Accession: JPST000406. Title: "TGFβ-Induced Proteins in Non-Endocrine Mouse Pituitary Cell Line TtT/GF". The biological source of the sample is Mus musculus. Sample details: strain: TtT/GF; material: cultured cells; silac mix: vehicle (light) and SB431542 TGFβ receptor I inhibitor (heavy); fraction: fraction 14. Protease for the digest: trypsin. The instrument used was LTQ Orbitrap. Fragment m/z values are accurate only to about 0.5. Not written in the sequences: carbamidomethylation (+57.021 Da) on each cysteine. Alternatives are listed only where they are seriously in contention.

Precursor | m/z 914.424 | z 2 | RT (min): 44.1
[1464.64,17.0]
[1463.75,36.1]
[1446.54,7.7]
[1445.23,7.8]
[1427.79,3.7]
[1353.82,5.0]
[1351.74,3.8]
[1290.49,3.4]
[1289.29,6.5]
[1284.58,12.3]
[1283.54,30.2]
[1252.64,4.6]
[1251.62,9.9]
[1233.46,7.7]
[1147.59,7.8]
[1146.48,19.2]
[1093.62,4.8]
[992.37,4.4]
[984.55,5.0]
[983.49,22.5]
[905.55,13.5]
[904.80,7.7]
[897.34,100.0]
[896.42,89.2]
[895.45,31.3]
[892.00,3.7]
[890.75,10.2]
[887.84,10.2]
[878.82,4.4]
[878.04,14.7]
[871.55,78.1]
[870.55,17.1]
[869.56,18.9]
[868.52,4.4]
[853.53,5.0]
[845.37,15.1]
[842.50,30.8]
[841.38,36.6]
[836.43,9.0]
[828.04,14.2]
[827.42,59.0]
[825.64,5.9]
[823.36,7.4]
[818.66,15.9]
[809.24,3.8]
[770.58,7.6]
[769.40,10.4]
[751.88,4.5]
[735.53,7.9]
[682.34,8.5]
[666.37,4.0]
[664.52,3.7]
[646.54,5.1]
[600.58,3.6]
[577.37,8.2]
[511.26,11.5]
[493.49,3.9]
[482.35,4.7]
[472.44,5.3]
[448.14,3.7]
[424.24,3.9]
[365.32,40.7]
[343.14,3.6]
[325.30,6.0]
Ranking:
1) SSPCIHYFTGTPDPSR[+6.0201] (0.99)
PTMs: a heavy SILAC label on R16
Elemental formula: C73[13C]6H116N22O26S
Theoretical neutral mass: 1826.8353 Da
Bond coverage: 7 of 15
Protein match: Secernin-1 (Scrn1, Q9CZC8)
Measured neutral mass: 1826.833 Da
Residues whose order the peaks leave open: S1-I5, G10-T11, P12-D13, P14-R16
What each peak is:
| m/z | ion |
|---|---|
| 365.32 | y3 |
| 577.37 | y5 |
| 682.34 | b6 |
| 735.53 | y7 |
| 827.42 | y14^2+ or b7-18 |
| 836.43 | y8 |
| 845.37 | b7 |
| 905.55 | prec-18^2+ |
| 983.49 | y9 |
| 984.55 | y9 M+1 |
| 992.37 | b8 |
| 1093.62 | b9 |
| 1146.48 | y10 |
| 1147.59 | y10 M+1 |
| 1233.46 | b11-18 |
| 1251.62 | b11 |
| 1252.64 | b11 M+1 |
| 1283.54 | y11 |
| 1284.58 | y11 M+1 |
| 1463.75 | b13 |
| 1464.64 | b13 M+1 |